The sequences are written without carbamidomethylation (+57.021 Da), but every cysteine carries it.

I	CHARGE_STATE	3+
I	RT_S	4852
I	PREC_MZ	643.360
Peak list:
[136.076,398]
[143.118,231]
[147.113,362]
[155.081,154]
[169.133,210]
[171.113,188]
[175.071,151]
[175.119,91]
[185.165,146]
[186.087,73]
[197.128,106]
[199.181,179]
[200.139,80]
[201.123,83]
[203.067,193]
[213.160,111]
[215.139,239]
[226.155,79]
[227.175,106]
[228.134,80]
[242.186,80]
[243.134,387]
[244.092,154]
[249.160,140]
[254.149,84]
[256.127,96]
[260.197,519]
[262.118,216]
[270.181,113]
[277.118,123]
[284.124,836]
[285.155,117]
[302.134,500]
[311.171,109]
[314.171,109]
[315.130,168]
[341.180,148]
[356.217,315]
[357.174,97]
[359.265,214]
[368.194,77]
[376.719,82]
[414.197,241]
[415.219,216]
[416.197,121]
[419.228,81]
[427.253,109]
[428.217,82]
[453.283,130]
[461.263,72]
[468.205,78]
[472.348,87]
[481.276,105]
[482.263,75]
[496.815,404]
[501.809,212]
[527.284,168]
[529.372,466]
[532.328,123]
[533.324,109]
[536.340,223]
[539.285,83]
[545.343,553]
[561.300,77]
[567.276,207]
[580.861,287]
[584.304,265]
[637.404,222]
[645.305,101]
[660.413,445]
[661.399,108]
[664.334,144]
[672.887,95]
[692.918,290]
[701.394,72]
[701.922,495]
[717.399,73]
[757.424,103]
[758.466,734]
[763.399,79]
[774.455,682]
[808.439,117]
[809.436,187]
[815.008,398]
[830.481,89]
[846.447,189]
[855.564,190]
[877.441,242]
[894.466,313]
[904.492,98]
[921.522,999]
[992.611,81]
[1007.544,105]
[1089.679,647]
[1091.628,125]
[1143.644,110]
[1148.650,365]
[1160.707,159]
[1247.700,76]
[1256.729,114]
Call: VANELGPVGGIFNMGLVLK
Assignment confidence: 99%
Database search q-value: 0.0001
Neutral mass: 1927.058 Da
Residues whose order the peaks leave open: V1-A2
Fragment annotation: 921.522 = y8, 774.455 = y7, 260.197 = y2, 529.372 = y5, 660.413 = y6, 1148.650 = y11, 147.113 = y1, 894.466 = b10, 584.304 = b6, 877.441 = b10-NH3, 414.197 = b4, 143.118 = a2, 359.265 = y3, 567.276 = b6-NH3, 171.113 = b2, 527.284 = b5, 315.130 = internal ANE, 664.334 = b7-NH3, 1091.628 = y10, 416.197 = internal NMGL, 285.155 = b3, 270.181 = internal GLV, 311.171 = internal GPVG, 1007.544 = b11, 757.424 = y7-NH3, 904.492 = y8-NH3, 357.174 = internal NEL, 672.887 = y13++, 472.348 = y4, 254.149 = internal GPV, 228.134 = internal GGI, 242.186 = y2-H2O, 763.399 = b8-NH3, 1247.700 = y12, 461.263 = y8++, 701.394 = y14++
Apparently also in the isolation window: DSVLIEIAPHGLLQAILK (3+), giving 203.067 = b2, 302.134 = b3, 415.219 = b4, 855.564 = y8, 1089.679 = y10, 1160.707 = y11

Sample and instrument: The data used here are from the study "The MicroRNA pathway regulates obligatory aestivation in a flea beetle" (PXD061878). The biological source of the sample is Psylliodes chrysocephalus. Protein cleavage by trypsin. The mass spectrometer used was Q Exactive, with HCD as the fragmentation method.